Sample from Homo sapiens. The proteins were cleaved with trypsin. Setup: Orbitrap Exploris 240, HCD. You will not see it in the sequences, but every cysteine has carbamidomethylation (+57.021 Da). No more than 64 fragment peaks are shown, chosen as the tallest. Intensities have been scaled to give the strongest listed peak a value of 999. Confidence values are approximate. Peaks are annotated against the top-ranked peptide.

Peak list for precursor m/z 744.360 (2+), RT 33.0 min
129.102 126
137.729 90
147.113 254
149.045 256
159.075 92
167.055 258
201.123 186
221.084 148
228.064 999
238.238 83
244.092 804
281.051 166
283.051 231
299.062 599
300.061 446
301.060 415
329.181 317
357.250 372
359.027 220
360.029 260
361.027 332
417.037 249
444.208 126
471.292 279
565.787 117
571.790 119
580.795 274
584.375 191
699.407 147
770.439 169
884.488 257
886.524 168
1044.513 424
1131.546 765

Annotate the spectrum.
y(1)-H2O	129.102
y(1)	147.113
b(3)	244.092
y(3)	357.250
b(5)	444.208
y(4)	471.292
y(5)	584.375
y(6)	699.407
y(7)	770.439
y(8)	884.488
y(9)	1044.513
y(10)	1131.546

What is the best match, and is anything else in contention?
AGDISCNADINPLK
How sure: confident, 99%
Could also be: none close